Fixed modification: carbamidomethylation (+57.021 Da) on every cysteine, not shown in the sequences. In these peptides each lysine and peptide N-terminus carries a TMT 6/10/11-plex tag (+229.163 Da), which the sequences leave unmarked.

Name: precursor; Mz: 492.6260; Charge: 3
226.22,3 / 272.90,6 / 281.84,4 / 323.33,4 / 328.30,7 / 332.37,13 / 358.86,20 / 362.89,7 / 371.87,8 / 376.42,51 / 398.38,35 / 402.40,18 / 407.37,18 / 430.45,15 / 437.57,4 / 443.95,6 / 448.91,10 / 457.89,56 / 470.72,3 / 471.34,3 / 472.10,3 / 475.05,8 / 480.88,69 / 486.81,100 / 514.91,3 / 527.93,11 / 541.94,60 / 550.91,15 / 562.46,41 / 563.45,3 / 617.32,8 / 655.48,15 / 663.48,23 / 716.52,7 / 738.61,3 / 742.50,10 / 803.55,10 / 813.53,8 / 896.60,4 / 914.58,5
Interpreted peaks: 281.84 = y2^2+; 328.30 = b4^2+; 332.37 = y3^2+; 358.86 = y4-18^2+; 362.89 = b5-18^2+; 371.87 = b5^2+; 376.42 = y1; 398.38 = b6-18^2+; 402.40 = a2; 407.37 = b6^2+; 430.45 = b2; 448.91 = b7-18^2+; 457.89 = b7^2+; 486.81 = prec-18^3+; 514.91 = y7-18^2+; 541.94 = b8-18^2+; 550.91 = b8^2+; 562.46 = y2; 563.45 = y2 iso1; 655.48 = b4; 663.48 = y3; 716.52 = y4-18; 742.50 = b5; 803.55 = y5-18; 813.53 = b6; 896.60 = b7-18; 914.58 = b7
Interpretation: SIPQSATWK
Match probability: 0.99
Elemental formula: C62[13C]8H112N14[15N]2O18 | Calculated monoisotopic mass: 1474.8550 Da | Explained intensity: 81% | Backbone bonds with an ion: 6 of 8 | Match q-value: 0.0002 | Protein match: Transcriptional repressor p66-alpha (GATAD2A, Q86YP4) | Protein positions: 625-633 | Taxon: Homo sapiens | Order not fixed by the main ion series: S1-I2, P3-Q4

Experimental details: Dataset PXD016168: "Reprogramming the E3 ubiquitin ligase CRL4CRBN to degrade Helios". The sample was obtained from Homo sapiens. The peptides come from proteins digested with trypsin. The spectra come from Orbitrap Fusion Lumos, and fragmentation was by CID. Fragment tolerance: 0.5 m/z.